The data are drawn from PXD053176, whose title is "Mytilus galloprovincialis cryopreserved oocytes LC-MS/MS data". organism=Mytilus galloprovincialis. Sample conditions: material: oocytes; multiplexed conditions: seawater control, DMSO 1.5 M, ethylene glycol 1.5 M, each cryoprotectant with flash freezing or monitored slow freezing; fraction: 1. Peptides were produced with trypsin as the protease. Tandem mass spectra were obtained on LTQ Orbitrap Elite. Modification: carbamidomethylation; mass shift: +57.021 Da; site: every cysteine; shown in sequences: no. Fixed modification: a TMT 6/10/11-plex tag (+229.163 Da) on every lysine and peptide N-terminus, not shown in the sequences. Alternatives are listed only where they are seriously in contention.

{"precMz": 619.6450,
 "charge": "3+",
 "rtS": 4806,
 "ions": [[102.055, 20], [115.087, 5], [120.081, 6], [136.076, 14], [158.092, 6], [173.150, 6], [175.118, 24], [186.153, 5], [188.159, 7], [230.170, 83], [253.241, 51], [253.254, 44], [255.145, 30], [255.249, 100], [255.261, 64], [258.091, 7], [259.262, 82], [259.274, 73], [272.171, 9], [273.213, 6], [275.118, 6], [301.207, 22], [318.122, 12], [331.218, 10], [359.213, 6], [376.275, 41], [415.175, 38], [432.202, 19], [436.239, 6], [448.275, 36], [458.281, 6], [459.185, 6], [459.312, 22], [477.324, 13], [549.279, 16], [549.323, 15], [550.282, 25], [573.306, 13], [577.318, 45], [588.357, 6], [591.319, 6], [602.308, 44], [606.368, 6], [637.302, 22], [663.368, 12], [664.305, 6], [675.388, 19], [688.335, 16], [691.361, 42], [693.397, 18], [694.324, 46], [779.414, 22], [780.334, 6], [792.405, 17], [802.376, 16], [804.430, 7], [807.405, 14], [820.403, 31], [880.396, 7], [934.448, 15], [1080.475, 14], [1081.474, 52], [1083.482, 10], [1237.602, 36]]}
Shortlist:
- AFENENTESETK (0.99)
Calculated monoisotopic mass: 1855.9205 Da | Bonds covered: 10 of 11 | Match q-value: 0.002 | Measured neutral mass: 1855.913 Da | Cleavage: one end was not made by the enzyme | Residues whose order the peaks leave open: T7-E8
Assignments: [(102.06, "E immonium"), (120.08, "F immonium"), (230.17, "intact tag"), (273.21, "a1"), (301.21, "b1"), (376.28, "y1"), (448.28, "b2"), (459.19, "internal NENT"), (459.31, "y2-H2O"), (477.32, "y2"), (549.32, "a3"), (577.32, "b3"), (588.36, "y3-H2O"), (606.37, "y3"), (663.37, "a4"), (675.39, "y4-H2O"), (691.36, "b4"), (693.40, "y4"), (792.41, "a5"), (804.43, "y5-H2O"), (820.40, "b5"), (934.45, "b6")]